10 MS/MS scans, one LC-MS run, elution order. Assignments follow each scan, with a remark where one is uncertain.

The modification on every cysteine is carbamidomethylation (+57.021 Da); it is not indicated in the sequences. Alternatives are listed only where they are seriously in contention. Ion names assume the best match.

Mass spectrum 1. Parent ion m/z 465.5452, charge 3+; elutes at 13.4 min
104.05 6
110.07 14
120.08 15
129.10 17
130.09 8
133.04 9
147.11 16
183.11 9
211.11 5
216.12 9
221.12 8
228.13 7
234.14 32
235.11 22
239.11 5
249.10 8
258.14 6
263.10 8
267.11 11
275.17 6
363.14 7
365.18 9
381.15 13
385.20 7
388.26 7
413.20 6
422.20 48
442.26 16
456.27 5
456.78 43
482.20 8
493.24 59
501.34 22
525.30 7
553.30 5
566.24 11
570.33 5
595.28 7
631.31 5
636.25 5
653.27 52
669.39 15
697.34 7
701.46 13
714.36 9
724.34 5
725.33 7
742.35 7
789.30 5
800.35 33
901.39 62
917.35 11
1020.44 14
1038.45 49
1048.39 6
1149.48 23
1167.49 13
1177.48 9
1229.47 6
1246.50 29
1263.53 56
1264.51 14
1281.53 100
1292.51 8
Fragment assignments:
mz,ion
104.05,M immonium
120.08,F immonium
129.10,y1-H2O
130.09,y1-NH3
147.11,y1
183.11,y3^2
211.11,b2-NH3
228.13,b2
1149.48,y11-H2O
1167.49,y11
1177.48,b11
1263.53,y12-H2O
1264.51,y12-NH3
1281.53,y12
Best match: INAM(ox)AEDGDPFAK
Certainty: highly likely
Other possibilities: none in contention
Chemical formula: C59H91N15O22S
Matched intensity: 28%
Cleavages seen: 5 of 12
Precursor neutral mass: 1393.614 Da

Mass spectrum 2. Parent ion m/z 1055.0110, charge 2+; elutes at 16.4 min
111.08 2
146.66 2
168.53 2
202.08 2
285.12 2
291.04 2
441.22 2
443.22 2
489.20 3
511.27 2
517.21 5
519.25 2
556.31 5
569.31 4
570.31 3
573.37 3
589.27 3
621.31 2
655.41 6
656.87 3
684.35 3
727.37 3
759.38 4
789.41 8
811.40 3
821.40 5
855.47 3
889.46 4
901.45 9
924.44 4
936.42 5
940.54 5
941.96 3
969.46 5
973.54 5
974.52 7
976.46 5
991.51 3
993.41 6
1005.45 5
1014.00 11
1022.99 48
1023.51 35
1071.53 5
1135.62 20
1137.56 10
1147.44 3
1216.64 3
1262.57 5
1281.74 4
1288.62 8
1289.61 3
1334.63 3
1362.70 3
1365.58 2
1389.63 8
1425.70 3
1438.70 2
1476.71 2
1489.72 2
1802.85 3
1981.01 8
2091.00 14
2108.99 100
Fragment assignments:
mz,ion
441.22,y3
556.31,b6
569.31,y4
821.40,y6
936.42,y7
1288.62,b12
1476.71,b14-CH4SO
1489.72,y12-CH4SO
Best match: VAASNIVQM(ox)KDDHDKM(ox)FK
Certainty: highly likely
Other possibilities: none in contention
Chemical formula: C89H145N25O30S2
Matched intensity: 7%
Cleavages seen: 5 of 17
Precursor neutral mass: 2108.007 Da

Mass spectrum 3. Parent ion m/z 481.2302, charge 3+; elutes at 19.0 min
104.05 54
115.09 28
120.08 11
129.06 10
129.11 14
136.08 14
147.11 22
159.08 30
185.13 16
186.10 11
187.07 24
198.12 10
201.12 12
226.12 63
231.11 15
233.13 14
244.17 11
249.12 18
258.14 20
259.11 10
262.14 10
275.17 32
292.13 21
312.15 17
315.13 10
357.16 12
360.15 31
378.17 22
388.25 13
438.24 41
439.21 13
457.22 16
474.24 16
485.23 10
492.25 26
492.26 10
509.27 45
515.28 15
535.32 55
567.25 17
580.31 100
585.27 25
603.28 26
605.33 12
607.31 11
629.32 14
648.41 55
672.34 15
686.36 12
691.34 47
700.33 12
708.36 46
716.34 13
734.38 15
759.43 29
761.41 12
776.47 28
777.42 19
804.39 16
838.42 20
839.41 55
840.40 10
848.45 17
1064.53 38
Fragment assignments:
mz,ion
104.05,M immonium
120.08,F immonium
136.08,Y immonium
147.11,y1
226.12,int. PQ
249.12,a2
258.14,y2-NH3
259.11,b2-H2O
275.17,y2
357.16,int. PQM
360.15,b3-H2O
378.17,b3
438.24,y3
474.24,int. FTPQ
492.25,y4-NH3
509.27,y4
580.31,y5
585.27,b5-H2O
603.28,b5
691.34,y6-NH3
708.36,y6
839.41,y7
1064.53,y9
Best match: EFTPQMQAAYQK
Certainty: almost certain
Other possibilities: none in contention
Chemical formula: C64H96N16O20S
Matched intensity: 52%
Cleavages seen: 8 of 11
Precursor neutral mass: 1440.669 Da

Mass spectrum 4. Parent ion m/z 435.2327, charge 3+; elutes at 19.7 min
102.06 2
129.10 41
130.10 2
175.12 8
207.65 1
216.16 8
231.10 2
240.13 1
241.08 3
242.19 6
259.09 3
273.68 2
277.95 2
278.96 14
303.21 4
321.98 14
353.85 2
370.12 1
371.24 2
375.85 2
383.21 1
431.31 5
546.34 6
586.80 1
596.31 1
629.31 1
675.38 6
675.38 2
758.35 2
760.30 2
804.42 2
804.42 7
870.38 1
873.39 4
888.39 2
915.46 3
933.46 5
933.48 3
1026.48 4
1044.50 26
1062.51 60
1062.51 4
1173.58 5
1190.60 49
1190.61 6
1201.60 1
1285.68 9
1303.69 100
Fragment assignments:
mz,ion
102.06,E immonium
175.12,y1
242.19,b2
371.24,b3
586.80,y11-H2O^2
804.42,y8
915.46,y9-H2O
933.46,y9
1044.50,y10-H2O
1062.51,y10
1173.58,y11-NH3
1190.60,y11
1303.69,p
Best match: LKEETTAEGGLR
Certainty: highly likely
Other possibilities: none in contention
Chemical formula: C54H94N16O21
Matched intensity: 62%
Cleavages seen: 5 of 11
Precursor neutral mass: 1302.676 Da

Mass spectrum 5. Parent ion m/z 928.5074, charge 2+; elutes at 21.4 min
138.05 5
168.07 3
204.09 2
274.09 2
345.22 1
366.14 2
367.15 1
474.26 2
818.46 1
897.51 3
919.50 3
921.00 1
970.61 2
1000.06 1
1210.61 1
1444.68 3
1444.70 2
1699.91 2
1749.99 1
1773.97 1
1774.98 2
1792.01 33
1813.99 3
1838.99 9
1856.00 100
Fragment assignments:
mz,ion
345.22,y3
474.26,y4
919.50,p-H2O^2
1699.91,y14
1856.00,p
Best match: RLEEM(ox)LRPLVEEGLR
Certainty: about even
Other possibilities: none in contention
Precursor neutral mass: 1855.000 Da

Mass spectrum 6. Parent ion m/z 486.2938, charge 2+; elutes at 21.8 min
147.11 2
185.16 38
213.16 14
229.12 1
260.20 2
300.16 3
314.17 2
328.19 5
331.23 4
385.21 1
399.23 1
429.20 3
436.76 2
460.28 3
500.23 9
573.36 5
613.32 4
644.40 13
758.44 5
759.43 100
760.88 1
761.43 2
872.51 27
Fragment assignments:
mz,ion
147.11,y1
185.16,a2
213.16,b2
229.12,int. EV
260.20,y2
300.16,int. AEV
314.17,int. LAE
331.23,y3
429.20,int. AEVE
436.76,y8^2
460.28,y4
759.43,y7
872.51,y8
Best match: VLAEVEALK
Certainty: almost certain
Other possibilities: none in contention
Chemical formula: C44H78N10O14
Matched intensity: 81%
Cleavages seen: 6 of 8
Precursor neutral mass: 970.573 Da

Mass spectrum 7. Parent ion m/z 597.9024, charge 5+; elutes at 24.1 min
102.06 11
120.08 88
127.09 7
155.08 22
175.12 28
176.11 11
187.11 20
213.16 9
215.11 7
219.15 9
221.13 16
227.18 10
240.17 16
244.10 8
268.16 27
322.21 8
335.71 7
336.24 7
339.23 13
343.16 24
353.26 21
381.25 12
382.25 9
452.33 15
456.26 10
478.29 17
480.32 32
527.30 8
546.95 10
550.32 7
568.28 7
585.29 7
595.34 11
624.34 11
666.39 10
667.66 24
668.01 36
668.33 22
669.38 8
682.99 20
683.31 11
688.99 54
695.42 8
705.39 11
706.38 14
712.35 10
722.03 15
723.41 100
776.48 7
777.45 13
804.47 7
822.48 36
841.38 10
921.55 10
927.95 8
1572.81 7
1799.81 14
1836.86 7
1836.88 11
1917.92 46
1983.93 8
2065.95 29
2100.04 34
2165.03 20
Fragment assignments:
mz,ion
120.08,F immonium
127.09,a2
155.08,b2
175.12,y1
240.17,a3
244.10,int. QD
268.16,b3
335.71,y5^2
343.16,int. VQD
353.26,a4
381.25,b4
452.33,a5
478.29,y7^2
480.32,b5
666.39,int. PLLVQD
688.99,y16^3
705.39,b7-H2O
706.38,b7-NH3
722.03,y17^3
723.41,b7
804.47,b8-H2O
822.48,b8
921.55,b9
1572.81,y12
1799.81,y14-NH3
1917.92,y15
2100.04,y17-CH4SO
Best match: GPLLVQDVVFTDEM(ox)AHFDRERIPER
Certainty: highly likely
Other possibilities: none in contention
Chemical formula: C131H205N37O41S
Matched intensity: 60%
Cleavages seen: 12 of 24
Precursor neutral mass: 2984.476 Da

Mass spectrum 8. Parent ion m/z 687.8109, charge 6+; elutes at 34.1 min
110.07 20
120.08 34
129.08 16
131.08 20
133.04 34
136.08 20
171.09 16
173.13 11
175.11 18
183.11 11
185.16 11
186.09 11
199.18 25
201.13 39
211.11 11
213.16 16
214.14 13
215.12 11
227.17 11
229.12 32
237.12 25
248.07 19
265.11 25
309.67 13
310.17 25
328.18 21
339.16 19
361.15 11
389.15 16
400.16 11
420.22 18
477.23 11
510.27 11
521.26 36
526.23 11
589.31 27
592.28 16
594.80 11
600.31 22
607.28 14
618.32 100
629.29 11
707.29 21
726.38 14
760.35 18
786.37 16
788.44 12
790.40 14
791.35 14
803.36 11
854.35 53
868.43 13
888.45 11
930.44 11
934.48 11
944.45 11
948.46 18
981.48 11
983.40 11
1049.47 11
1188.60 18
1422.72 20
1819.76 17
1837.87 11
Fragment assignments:
mz,ion
110.07,H immonium
136.08,Y immonium
201.13,a2
211.11,b2-H2O
229.12,b2
309.67,y6^2
310.17,b3-H2O
328.18,b3
420.22,y4
521.26,y5
600.31,y6-H2O
618.32,y6
788.44,y8
930.44,y9-H2O
948.46,y9
Best match: EVVLSCPNGGSLTHTYTHIESCQCQDTVCGLPTGTSR
Certainty: about even
Other possibilities: none in contention
Precursor neutral mass: 4120.822 Da

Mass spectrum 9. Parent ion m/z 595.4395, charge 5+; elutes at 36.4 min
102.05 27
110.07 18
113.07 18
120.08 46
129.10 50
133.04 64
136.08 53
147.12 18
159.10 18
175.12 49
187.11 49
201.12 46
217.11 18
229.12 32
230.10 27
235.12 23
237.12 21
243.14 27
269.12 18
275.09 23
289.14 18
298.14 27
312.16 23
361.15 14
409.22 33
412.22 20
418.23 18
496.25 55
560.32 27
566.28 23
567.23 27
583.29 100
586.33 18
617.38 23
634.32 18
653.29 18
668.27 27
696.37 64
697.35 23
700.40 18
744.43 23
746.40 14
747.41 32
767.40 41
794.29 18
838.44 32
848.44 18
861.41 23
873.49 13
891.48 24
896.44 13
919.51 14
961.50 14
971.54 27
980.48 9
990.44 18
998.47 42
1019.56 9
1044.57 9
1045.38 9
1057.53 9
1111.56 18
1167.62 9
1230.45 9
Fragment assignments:
mz,ion
133.04,a1
136.08,Y immonium
175.12,y1
289.14,b2
409.22,y3
496.25,y4
567.23,b4
583.29,y5
668.27,b5
696.37,y6
767.40,y7
794.29,b12^2
838.44,y8
980.48,y9-H2O
998.47,y9
1111.56,y10
1230.45,b9
Best match: CKYDTCNCQNNEDCLCAALSSYAR
Certainty: almost certain
Other possibilities: none in contention
Chemical formula: C116H181N37O45S5
Matched intensity: 39%
Cleavages seen: 14 of 23
Precursor neutral mass: 2972.161 Da

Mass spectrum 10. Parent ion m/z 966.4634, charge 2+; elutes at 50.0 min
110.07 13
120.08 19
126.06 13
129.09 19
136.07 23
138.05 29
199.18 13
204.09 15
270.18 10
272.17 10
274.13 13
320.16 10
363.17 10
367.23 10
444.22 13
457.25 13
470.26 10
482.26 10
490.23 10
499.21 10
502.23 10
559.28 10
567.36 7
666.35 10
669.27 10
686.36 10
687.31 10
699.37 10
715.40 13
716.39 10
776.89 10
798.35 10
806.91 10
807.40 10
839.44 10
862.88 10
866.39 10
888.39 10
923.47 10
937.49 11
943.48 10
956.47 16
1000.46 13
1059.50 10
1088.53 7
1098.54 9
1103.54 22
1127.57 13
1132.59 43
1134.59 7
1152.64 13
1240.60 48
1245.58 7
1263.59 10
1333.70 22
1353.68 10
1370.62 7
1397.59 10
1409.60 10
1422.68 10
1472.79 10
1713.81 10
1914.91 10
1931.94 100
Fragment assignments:
mz,ion
110.07,H immonium
120.08,F immonium
136.07,Y immonium
320.16,b3
956.47,y8
1103.54,y9
1240.60,b10
1353.68,y11
1713.81,y14
1931.94,p
Best match: AFTVCLHFYTELSSTR
Certainty: highly likely
Other possibilities: none in contention
Chemical formula: C87H130N22O26S
Matched intensity: 30%
Cleavages seen: 6 of 15
Precursor neutral mass: 1930.912 Da

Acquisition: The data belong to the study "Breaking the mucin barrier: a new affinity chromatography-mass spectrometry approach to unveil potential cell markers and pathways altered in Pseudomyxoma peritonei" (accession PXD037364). The study's record names Homo sapiens and Trypanosoma cruzi cruzi. Digested with trypsin. Spectra from TripleTOF 6600.